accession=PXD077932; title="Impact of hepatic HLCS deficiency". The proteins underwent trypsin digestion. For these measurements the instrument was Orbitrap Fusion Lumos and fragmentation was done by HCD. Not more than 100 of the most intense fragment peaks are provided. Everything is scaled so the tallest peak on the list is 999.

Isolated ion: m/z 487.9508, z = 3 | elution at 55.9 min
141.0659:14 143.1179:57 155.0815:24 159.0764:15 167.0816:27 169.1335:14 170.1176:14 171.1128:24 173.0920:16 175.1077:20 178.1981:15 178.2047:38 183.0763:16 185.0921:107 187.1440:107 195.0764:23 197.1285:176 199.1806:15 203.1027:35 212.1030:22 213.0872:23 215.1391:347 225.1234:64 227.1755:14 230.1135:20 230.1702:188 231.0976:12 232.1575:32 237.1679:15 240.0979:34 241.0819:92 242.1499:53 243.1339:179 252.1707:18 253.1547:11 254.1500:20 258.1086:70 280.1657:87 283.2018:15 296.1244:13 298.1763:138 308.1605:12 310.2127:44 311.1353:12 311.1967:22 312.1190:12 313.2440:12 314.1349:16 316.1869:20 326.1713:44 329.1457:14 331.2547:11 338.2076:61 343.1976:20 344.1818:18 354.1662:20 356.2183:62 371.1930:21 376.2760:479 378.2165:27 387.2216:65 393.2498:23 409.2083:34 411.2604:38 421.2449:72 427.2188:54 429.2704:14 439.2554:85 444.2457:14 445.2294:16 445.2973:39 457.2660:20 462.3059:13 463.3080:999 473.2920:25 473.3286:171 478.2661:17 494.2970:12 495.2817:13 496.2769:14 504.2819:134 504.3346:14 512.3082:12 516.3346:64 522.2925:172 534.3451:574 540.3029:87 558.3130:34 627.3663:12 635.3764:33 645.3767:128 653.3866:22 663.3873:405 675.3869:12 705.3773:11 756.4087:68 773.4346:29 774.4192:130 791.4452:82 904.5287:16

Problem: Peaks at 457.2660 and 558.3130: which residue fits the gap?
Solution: Observed 101.0470, residue mass 101.0477, matched to threonine (T).

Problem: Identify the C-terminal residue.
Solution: Lysine (K)

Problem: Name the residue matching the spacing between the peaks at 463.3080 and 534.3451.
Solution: That is a gap of 71.0371, so it matches alanine (A) (residue mass 71.0371).

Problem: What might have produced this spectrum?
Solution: ELLTTLQEASK[TMT6plex] (confidence 0.99)

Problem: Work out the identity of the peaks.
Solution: y(2) 463.31; y(3) 534.35; y(1) 376.28; y(4) 663.39; a(2) 215.14; cleaved tag 230.17; b(2) 243.13; internal LTT-H2O 298.18; y(5)-NH3 774.42; y(4)-H2O 645.38; internal TT-H2O 185.09; b(5)-H2O 540.30; b(4)-H2O 439.26; y(5) 791.45; internal QE 258.11; y(5)-H2O++ 387.22; b(2)-H2O 225.12; y(3)-H2O 516.33; b(3) 356.22; b(3)-H2O 338.21; internal LQ 242.15; y(2)-H2O 445.30; internal TT 203.10; b(5) 558.31; internal QE-H2O 240.10; y(2)++ 232.16; y(5)-H2O 773.43; b(6)-H2O 653.39; internal LQE 371.19; internal TT-CO 175.11; internal LTT 316.19; b(4) 457.27; internal TLQ 343.20; internal QE-CO 230.11; y(6) 904.53; internal AS 159.08; internal LL-CO 199.18; internal QEA 329.15; internal LL 227.18; a(4) 429.27; internal TTLQ 444.25; internal AS-H2O 141.07; internal QEA-H2O 311.14

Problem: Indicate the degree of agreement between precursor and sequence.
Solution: Error in ppm: +1.1 (calculated m/z 487.9502).

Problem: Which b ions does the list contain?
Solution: b2, b3, b4 and b5.